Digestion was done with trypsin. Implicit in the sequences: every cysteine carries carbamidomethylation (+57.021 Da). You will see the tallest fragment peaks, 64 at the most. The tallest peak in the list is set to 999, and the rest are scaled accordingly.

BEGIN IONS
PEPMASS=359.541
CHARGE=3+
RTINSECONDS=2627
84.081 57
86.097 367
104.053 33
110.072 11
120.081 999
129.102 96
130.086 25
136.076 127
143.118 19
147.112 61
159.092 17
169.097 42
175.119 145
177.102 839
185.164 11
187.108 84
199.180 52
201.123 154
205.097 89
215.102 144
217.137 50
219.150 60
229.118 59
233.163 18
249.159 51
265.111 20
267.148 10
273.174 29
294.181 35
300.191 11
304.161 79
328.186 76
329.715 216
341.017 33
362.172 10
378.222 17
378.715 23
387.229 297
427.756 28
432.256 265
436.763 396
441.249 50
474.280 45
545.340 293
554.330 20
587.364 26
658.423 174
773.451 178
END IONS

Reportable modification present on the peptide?
No reportable modification.

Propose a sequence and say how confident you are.
GFVDLLKER (almost certain, 99%)

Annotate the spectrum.
84.081 -> immonium K-NH3; 86.097 -> immonium L/I; 120.081 -> immonium F; 175.119 -> y1; 177.102 -> a2; 187.108 -> internal VD-CO; 201.123 -> internal DL-CO; 205.097 -> b2; 215.102 -> internal VD; 229.118 -> internal DL; 273.174 -> y4++; 328.186 -> internal VDL; 329.715 -> y5++; 362.172 -> internal FVD; 378.222 -> b7-H2O++; 378.715 -> b7-NH3++; 387.229 -> b7++; 427.756 -> y7-H2O++; 432.256 -> y3; 436.763 -> y7++; 545.340 -> y4; 658.423 -> y5; 773.451 -> b7

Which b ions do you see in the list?
b2 and b7.